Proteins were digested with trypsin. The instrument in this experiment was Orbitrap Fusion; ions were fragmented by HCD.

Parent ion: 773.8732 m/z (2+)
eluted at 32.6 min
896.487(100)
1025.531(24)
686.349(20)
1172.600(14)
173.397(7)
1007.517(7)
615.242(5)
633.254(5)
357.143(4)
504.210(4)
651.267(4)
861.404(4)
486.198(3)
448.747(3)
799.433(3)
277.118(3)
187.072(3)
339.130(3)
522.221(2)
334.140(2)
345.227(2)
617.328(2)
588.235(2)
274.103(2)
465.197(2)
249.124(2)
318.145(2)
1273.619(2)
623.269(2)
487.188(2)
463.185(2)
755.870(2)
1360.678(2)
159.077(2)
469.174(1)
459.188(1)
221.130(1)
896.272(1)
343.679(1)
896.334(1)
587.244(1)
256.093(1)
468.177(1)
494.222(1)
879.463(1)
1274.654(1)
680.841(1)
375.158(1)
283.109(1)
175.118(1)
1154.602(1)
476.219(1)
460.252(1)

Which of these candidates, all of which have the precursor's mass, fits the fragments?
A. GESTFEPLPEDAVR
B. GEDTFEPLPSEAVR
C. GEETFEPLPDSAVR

A
Matched fragment ions of the b and y series: 16 for A, 5 for B and 5 for C.

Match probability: 99%
Assigned peaks: 159.077 (a2), 175.118 (y1), 187.072 (b2), 221.130 (TF-CO internal), 249.124 (TF internal), 256.093 (b3-H2O), 274.103 (b3), 277.118 (FE internal), 345.227 (y3), 357.143 (b4-H2O), 448.747 (y8^2), 460.252 (y4), 465.197 (ESTF internal), 504.210 (b5-H2O), 522.221 (b5), 623.269 (a6), 633.254 (b6-H2O), 651.267 (b6), 680.841 (y12^2), 686.349 (y6), 799.433 (y7), 861.404 (b8), 879.463 (y8-NH3), 896.487 (y8), 1007.517 (y9-H2O), 1025.531 (y9), 1172.600 (y10), 1360.678 (y12)